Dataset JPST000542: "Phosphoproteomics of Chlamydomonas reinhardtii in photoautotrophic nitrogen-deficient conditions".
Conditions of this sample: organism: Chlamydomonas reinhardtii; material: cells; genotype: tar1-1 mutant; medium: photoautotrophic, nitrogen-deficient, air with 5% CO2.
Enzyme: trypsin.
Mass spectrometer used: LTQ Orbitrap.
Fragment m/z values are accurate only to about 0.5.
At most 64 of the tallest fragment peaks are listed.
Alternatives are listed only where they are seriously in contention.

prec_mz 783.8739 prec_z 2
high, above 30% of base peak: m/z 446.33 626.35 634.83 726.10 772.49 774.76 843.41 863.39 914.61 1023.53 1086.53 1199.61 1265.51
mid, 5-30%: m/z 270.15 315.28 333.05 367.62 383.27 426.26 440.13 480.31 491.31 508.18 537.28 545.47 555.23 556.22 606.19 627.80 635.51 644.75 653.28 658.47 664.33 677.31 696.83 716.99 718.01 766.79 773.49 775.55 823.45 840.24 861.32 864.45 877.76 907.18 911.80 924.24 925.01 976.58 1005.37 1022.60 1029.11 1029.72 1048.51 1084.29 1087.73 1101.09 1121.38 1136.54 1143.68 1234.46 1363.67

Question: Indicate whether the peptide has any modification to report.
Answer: Reportable modification: yes; phosphorylation on S3.

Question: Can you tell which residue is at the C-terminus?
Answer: K, lysine.

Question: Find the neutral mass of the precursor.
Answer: Result 1565.733 Da; calc: (m/z − 1.00728) × 2.

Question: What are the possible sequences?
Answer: AES(ph)LGDAANLVLEGK
Conf.: 99%
Other contenders: none

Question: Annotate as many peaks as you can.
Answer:
270.15,b3-H3PO4
333.05,y3
383.27,b4-H3PO4
440.13,b5-H3PO4
446.33,y4
545.47,y5
555.23,b6-H3PO4
626.35,b7-H3PO4
634.83,y13-H3PO4²⁺
653.28,b6
658.47,y6
772.49,y7
773.49,y7 iso1
774.76,parent-H2O²⁺
843.41,y8
914.61,y9
924.24,b10-H3PO4
1005.37,b10-NH3
1022.60,b10
1023.53,b11-H3PO4
1029.72,y10
1086.53,y11
1087.73,y11 iso1
1121.38,b11
1136.54,b12-H3PO4
1199.61,y12
1234.46,b12
1265.51,b13-H3PO4
1363.67,b13

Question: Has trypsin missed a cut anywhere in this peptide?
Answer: Zero missed sites.

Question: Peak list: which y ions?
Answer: y3, y4, y5, y6, y7, y8, y9, y10, y11 and y12.